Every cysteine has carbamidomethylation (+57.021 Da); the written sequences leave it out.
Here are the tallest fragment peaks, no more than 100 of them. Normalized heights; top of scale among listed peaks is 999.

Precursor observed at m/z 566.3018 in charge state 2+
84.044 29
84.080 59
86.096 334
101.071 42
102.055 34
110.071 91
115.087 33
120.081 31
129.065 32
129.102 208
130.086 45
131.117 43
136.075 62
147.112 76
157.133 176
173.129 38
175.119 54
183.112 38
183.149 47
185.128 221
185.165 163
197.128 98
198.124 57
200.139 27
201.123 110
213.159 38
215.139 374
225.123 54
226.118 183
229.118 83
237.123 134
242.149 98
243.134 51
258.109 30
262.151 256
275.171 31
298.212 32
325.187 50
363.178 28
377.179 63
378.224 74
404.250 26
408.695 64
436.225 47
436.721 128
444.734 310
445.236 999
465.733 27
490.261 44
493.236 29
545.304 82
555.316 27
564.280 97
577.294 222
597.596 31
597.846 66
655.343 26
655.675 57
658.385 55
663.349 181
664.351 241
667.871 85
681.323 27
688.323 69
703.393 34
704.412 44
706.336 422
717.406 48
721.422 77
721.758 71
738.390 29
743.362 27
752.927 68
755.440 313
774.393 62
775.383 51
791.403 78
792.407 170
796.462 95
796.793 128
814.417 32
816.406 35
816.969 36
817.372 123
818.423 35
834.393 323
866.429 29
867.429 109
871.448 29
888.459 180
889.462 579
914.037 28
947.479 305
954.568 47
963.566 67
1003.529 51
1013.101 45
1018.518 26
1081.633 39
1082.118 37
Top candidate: ALLQESIDSR
How sure: almost certain, 99%
Modifications: none
Calculated mass: 1130.5932 Da
Error: -3.6 ppm
Matched intensity: 27%
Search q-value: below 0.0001
Protein: carnosine N-methyltransferase (TGME49_241150, A0A125YMU7)
Location: 93-102
Taxon: Toxoplasma gondii
Order not fixed by the main ion series: A1-L2
Peaks accounted for:
  175.119 y1
  262.151 y2
  377.179 y3
  490.261 y4
  577.294 y5
  706.336 y6
  834.393 y7
  947.479 y8
  185.128 b2
  298.212 b3
  555.316 b5
  688.323 y6-H2O
  817.372 y7-NH3
  408.695 y7-H2O 2+
  465.733 y8-NH3 2+
  157.133 a2
  84.044 imm. E-H2O
  86.096 imm. L/I
  101.071 imm. Q
  102.055 imm. E

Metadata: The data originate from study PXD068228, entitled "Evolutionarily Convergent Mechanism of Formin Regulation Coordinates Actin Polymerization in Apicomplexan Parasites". Taxonomy: Toxoplasma gondii ME49. Sample conditions: strain: ME49; extract: in-gel tryptic digest. Proteins were subjected to digestion with trypsin. Instrument | Orbitrap Eclipse.